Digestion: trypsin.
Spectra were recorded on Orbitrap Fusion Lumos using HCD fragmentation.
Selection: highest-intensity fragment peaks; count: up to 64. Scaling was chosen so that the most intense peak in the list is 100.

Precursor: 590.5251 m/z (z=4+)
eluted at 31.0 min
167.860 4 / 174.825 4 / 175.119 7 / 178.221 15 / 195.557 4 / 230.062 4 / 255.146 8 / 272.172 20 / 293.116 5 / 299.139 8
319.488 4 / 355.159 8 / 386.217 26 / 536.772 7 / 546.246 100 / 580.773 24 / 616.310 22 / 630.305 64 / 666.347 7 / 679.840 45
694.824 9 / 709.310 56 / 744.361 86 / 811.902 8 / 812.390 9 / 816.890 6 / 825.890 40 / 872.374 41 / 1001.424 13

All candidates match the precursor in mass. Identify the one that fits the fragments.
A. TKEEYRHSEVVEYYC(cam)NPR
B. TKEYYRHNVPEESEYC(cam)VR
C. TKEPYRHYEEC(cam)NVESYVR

Best fit: A
How many b and y ions match? 13 for A, 2 for B and 1 for C.

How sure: 99%
Matched peaks:
546.246 y4
744.361 b12++
630.305 b10++
709.310 y5
679.840 b11++
872.374 y6
825.890 b13++
386.217 y3
580.773 b9++
272.172 y2
1001.424 y7
355.159 y5++
255.146 y2-NH3
175.119 y1
816.890 b13-H2O++
293.116 int(EY)